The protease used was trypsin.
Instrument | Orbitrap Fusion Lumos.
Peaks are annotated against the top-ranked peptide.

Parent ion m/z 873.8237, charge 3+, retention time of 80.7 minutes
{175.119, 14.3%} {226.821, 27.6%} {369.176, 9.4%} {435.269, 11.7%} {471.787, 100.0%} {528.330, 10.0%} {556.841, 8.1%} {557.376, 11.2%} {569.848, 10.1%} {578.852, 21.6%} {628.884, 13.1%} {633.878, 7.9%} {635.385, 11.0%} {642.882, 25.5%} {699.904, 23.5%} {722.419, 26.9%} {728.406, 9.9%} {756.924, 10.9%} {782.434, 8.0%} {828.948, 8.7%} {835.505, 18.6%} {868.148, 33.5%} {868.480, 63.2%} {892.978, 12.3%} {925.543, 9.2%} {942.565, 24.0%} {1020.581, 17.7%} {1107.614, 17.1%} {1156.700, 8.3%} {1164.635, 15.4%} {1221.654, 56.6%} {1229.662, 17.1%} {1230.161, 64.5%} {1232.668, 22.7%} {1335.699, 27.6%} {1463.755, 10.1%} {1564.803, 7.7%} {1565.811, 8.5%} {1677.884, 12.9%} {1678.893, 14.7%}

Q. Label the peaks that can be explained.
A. 175.119 [y1], 435.269 [y3], 635.385 [y5], 722.419 [y6], 835.505 [y7], 1020.581 [y9], 1107.614 [y10], 1164.635 [y11], 1221.654 [y12], 1335.699 [y13], 1463.755 [y14], 1564.803 [y15], 1677.884 [y16], 942.565 [b6], 471.787 [b6 2+], 528.330 [b7 2+], 1156.700 [b8], 578.852 [b8 2+], 642.882 [b9 2+], 699.904 [b10 2+], 756.924 [b12 2+], 828.948 [b14 2+], 892.978 [b15 2+], 557.376 [b2-NH3], 925.543 [b6-NH3], 569.848 [b8-H2O 2+], 633.878 [b9-H2O 2+], 868.148 [precursor-NH3 3+], 369.176 [internal PGVD], 868.480 [precursor-NH3 3+ iso1], 1565.811 [y15 iso1], 1678.893 [y16 iso1]

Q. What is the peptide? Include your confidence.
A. (+304.21)-RLPGVDITQNGGSGQLSSIFIR
Confidence: firm, 99%

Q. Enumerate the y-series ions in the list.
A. y1, y3, y5, y6, y7, y9, y10, y11, y12, y13, y14, y15 and y16.

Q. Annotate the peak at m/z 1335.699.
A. The annotation at m/z 1335.699 is y13, which stands for the last 13 residues (NGGSGQLSSIFIR), charge 1+.

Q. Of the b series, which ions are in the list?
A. b6, b7, b8, b9, b10, b12, b14 and b15.